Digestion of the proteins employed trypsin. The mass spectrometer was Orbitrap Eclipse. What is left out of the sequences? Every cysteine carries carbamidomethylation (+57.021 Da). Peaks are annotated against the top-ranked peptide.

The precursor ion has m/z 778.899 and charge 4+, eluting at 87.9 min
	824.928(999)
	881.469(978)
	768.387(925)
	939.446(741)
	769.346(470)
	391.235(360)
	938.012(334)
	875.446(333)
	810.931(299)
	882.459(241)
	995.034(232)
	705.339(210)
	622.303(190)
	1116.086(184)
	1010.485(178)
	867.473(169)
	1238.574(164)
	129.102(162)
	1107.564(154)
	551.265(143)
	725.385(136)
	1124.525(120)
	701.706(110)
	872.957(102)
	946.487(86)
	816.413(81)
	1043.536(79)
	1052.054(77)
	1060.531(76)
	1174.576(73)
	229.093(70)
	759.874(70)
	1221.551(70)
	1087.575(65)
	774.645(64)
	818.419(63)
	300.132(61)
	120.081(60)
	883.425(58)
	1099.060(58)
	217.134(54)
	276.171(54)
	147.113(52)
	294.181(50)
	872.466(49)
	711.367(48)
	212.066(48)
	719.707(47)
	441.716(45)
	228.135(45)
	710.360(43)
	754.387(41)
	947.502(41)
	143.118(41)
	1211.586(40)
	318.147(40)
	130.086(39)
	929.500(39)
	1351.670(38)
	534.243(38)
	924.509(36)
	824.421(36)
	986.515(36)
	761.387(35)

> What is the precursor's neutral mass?
3111.567 Da, obtained as 4 × (m/z − 1.00728).

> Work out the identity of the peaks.
b15++ = 824.928, b16++ = 881.469, b14++ = 768.387, y8 = 939.446, y6 = 769.346, y3 = 391.235, b17++ = 938.012, y8-CH4SO = 875.446, b18++ = 995.034, y6-CH4SO = 705.339, y5 = 622.303, b21++ = 1116.086, y9 = 1010.485, y11 = 1238.574, y1-H2O = 129.102, b21-NH3++ = 1107.564, y4 = 551.265, b20+++ = 725.385, y10 = 1124.525, b19+++ = 701.706, b16-NH3++ = 872.957, y9-CH4SO = 946.487, b15-NH3++ = 816.413, b19-NH3++ = 1043.536, b19++ = 1052.054, y10-CH4SO = 1060.531, y11-CH4SO = 1174.576, internal NN = 229.093, b14-NH3++ = 759.874, y11-NH3 = 1221.551, b20++ = 1087.575, precursor-NH3++++ = 774.645, internal NNA = 300.132, imm F = 120.081, b2 = 276.171, y1 = 147.113, y2 = 294.181, b16-H2O++ = 872.466, b13++ = 711.367, y7++ = 441.716, internal LN = 228.135, b6 = 710.360, b11 = 1211.586, internal GIM[+15.9949] = 318.147, y1-NH3 = 130.086, b17-NH3++ = 929.500, y4-NH3 = 534.243, b18-NH3++ = 986.515

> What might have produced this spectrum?
KFASEFNSSGRPLNILINNAGIM[+15.9949]ACPFK [99%]

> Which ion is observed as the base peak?
m/z 824.928, ion b15++, the first 15 residues (KFASEFNSSGRPLNI), charge 2+.

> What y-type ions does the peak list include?
y1, y2, y3, y4, y5, y6, y7, y8, y9, y10 and y11.

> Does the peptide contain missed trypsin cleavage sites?
The enzyme failed to cut after K1, giving a count of 1.

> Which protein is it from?
Short-chain dehydrogenase TIC 32, chloroplastic (TIC32, Q6RVV4, Pisum sativum), residues 98 to 125; number of other genes with the same peptide: 1.